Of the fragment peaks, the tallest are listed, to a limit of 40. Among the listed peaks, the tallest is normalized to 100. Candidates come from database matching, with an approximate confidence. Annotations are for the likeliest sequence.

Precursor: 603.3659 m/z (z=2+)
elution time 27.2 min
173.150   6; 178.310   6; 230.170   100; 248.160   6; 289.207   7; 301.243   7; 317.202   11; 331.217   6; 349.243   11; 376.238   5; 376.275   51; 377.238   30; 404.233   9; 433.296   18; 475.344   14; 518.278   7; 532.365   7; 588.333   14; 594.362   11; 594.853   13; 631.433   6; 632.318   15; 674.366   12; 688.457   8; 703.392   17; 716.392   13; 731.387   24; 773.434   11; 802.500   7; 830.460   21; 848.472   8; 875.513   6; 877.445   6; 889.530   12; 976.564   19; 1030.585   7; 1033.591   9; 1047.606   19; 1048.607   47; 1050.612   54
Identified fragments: y1 +K(+229.16) = 376.275; y2 +V = 475.344; y4 +GV = 631.433; y5 +G = 688.457; y6 +N = 802.500; y7 +S = 889.530; b1 +(+229.16)-S = 317.202; b2 +S = 404.233; b3 +N = 518.278; b5 +GG = 632.318; b6 +V = 731.387; b7 +V = 830.460; a1 = 289.207; a2 = 376.238; a6 = 703.392; precursor-H2O++ = 594.362; precursor-NH3++ = 594.853; whole tag = 230.170
Shortlist: {"(+229.16)-SSNGGVVK(+229.16)": "99%"}
PTMs: a TMT 6/10/11-plex tag on the N-terminus and a TMT 6/10/11-plex tag on K8; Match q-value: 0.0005; Source protein: Polypyrimidine tract-binding protein 1 (Ptbp1, P17225); Precursor neutral mass: 1204.717 Da; Specificity: one end was not made by the enzyme; Order not fixed by the main ion series: none

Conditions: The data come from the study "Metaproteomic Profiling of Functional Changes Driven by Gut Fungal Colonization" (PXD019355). Taxonomy: Mus musculus. Sample conditions: material: jejunal tissue. The protease used was trypsin. Spectra were acquired by HCD fragmentation; the instrument was Orbitrap Fusion Lumos.